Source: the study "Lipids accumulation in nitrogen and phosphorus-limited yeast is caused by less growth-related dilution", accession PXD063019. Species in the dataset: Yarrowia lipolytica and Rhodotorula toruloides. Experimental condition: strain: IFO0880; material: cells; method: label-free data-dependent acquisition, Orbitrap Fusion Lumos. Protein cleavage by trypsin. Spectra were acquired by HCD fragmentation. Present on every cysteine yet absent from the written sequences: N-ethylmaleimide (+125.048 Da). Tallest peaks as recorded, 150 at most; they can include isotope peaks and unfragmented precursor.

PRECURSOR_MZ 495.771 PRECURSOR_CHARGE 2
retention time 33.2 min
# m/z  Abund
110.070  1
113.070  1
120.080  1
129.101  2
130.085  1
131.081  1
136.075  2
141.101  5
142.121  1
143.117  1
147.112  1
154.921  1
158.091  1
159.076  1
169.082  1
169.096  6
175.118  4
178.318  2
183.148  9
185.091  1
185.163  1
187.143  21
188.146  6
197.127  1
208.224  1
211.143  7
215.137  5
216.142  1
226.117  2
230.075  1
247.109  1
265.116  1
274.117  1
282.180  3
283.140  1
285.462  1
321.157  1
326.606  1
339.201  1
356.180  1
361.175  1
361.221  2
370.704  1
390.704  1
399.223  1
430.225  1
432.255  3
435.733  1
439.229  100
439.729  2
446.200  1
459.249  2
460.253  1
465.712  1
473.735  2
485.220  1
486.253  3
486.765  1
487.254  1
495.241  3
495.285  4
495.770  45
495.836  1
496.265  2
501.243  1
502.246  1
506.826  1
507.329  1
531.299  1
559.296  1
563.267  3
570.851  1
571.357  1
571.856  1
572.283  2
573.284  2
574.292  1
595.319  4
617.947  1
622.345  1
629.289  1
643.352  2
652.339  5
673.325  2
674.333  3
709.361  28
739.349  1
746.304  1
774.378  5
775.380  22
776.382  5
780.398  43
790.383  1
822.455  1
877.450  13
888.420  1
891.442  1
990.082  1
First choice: LPAGGYASVR
Confidence in the match: confident, 99%
Close rivals: n/a
Chemical formula: C44H71N13O13; Calculated mass: 989.5294 Da; Explained intensity: 68%; Backbone bonds with an ion: 8 of 9; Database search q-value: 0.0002; Residues the ladder does not order: S8-V9
Fragment matches: internal AS-CO 131.08; imm(Y) 136.08; internal PA-CO 141.10; y1-NH3+ 158.09; internal AS 159.08; internal PA 169.10; y1+ 175.12; a2+ 183.15; b2+ 211.14; internal PAG 226.12; b3+ 282.18; internal PAGG 283.14; b4+ 339.20; y3+ 361.22; y8++ 390.70; y9-H2O++ 430.23; y4+ 432.26; y9++ 439.23; y9++ iso1 439.73; internal PAGGY 446.20; precursor-H2O++ 486.77; precursor++ 495.77; y5+ 595.32; y6+ 652.34; y7+ 709.36; y8+ 780.40; y9+ 877.45